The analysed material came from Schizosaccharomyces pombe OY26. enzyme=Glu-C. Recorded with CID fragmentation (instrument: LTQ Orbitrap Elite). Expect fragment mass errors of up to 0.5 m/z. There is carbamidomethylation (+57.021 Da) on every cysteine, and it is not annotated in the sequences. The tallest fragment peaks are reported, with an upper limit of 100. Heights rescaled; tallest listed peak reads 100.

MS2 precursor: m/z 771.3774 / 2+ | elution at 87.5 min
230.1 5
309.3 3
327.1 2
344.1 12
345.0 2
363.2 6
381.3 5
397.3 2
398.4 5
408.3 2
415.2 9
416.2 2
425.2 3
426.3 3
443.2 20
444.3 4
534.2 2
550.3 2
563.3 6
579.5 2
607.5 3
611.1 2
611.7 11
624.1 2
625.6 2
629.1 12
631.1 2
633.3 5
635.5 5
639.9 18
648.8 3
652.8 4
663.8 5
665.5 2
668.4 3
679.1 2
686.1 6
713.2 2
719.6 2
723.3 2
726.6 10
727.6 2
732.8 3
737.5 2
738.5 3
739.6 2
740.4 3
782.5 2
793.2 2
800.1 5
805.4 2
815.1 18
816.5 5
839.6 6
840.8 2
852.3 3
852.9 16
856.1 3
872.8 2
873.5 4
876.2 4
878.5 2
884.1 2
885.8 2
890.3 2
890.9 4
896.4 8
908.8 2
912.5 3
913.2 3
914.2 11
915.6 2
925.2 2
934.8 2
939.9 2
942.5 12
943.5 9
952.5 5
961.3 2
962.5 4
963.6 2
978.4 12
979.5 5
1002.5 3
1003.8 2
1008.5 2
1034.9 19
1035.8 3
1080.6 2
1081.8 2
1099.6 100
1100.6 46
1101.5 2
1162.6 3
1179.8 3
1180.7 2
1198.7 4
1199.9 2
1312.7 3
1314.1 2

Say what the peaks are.
363.2 y3 +SKE, 563.3 y5 +TV, 839.6 y7 +LY, 1002.5 y8 +Y, 1099.6 y9 +P, 1198.7 y10 +V, 1312.7 y11 +N, 230.1 b2 +DN, 344.1 b3 +N, 443.2 b4 +V, 816.5 b7 +PYL, 979.5 b8 +Y, 327.1 b3-NH3, 425.2 b4-H2O, 426.3 b4-NH3, 962.5 b8-NH3, 1162.6 b10-NH3, 415.2 a4, 963.6 b8-NH3 isotope, 1100.6 y9 isotope, 1199.9 y10 isotope

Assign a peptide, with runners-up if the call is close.
DNNVPYLYTVSKE, 99%

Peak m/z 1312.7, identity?
m/z 1312.7 = y11; the last 11 residues (NVPYLYTVSKE), charge 1+.

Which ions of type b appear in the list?
b2, b3, b4, b7 and b8.

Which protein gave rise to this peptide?
H/ACA ribonucleoprotein complex subunit nhp2 (nhp2, Q9P7H0), residues 94 to 106.

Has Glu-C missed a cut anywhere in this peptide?
No missed sites.